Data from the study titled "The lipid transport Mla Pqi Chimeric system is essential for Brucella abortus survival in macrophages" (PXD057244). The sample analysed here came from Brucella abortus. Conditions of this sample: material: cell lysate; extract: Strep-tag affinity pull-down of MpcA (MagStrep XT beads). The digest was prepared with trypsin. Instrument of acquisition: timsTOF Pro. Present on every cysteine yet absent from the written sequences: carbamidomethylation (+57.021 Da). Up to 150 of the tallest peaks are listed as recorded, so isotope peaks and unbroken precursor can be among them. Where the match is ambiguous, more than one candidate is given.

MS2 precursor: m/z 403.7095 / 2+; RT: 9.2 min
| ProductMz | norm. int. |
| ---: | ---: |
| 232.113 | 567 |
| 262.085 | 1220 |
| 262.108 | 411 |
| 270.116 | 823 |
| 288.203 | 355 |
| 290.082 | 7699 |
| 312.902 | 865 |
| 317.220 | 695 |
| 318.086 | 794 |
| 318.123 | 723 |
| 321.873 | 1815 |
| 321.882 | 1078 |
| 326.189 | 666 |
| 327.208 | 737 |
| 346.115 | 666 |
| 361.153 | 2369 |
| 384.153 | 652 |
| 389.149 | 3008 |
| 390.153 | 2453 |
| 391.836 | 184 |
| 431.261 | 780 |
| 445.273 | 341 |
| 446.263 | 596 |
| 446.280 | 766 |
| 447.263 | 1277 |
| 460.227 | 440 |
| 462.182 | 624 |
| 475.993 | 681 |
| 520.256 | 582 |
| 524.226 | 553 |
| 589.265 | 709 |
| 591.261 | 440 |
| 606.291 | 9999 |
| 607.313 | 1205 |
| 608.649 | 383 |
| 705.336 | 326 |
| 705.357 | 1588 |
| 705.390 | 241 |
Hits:
* TVCEVAK [0.99]
Chemical formula: C33H59N9O12S
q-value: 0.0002
Source protein: Inosine-uridine preferring nucleoside hydrolase (iunH, Q57A75)
Organism: Brucella abortus
What each peak is:
| m/z | ion |
|---|---|
| 317.22 | y3 |
| 361.15 | b3 |
| 389.15 | internal VCE |
| 446.26 | y4 |
| 589.27 | b5 |
| 606.29 | y5 |
| 705.36 | y6 |